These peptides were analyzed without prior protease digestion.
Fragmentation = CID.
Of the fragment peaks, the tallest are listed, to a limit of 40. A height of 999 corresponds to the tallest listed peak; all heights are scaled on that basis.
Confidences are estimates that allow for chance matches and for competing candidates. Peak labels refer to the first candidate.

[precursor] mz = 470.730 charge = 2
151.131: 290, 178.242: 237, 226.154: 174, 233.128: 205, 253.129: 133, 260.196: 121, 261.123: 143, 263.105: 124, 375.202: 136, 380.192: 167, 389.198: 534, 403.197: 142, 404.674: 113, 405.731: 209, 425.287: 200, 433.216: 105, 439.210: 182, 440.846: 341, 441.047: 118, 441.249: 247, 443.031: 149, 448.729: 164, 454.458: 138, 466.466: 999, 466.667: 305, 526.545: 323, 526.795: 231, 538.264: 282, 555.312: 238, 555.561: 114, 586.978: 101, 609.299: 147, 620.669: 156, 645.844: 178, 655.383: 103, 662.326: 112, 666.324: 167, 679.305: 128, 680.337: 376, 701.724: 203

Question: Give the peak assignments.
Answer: 233.128 -> a2; 253.129 -> y2; 261.123 -> b2; 375.202 -> a4; 380.192 -> y8-H2O++; 389.198 -> y8++; 403.197 -> b4; 433.216 -> y4-H2O; 538.264 -> y5; 609.299 -> y6; 662.326 -> y7-H2O; 680.337 -> y7

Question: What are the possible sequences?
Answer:
#1 YPAASPTPH (secure)

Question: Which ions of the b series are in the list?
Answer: b2 and b4.

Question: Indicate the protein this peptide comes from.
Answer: Protein YIF1B (YIF1B, Q5BJH7), residues 61 to 69.